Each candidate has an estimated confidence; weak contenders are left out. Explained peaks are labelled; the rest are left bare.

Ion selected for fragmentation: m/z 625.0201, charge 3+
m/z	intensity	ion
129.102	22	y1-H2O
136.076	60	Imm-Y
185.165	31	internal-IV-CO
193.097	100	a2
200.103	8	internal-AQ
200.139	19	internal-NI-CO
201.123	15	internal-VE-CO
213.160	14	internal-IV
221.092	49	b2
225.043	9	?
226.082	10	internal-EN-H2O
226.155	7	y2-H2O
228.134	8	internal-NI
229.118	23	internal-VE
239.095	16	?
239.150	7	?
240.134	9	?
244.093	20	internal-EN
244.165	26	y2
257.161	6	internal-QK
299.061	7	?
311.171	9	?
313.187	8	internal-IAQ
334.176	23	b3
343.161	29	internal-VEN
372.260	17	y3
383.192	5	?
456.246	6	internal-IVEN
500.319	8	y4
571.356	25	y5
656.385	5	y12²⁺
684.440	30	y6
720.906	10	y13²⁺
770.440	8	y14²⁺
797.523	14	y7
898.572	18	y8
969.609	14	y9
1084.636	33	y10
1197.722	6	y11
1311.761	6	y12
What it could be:
- GYIVENIDATIIAQKPK - 99%
Chemical formula: C85H141N21O26 | Calculated monoisotopic mass: 1872.0357 Da | Intensity explained: 92% | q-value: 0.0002 | Organism: Roseburia intestinalis | Order taken from the database: G1-Y2, P16-K17

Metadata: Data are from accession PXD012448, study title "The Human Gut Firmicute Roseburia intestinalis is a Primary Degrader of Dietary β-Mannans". Organism of origin: Roseburia intestinalis L1-82. Recorded for this sample: strain: L1-82; genome: PRJNA30005; medium: YCFA with 0.5% acetylated galactoglucomannan; time: mid-exponential phase. The enzyme used for digestion was trypsin. The fragmentation method was HCD, and the measurements were made on Q Exactive.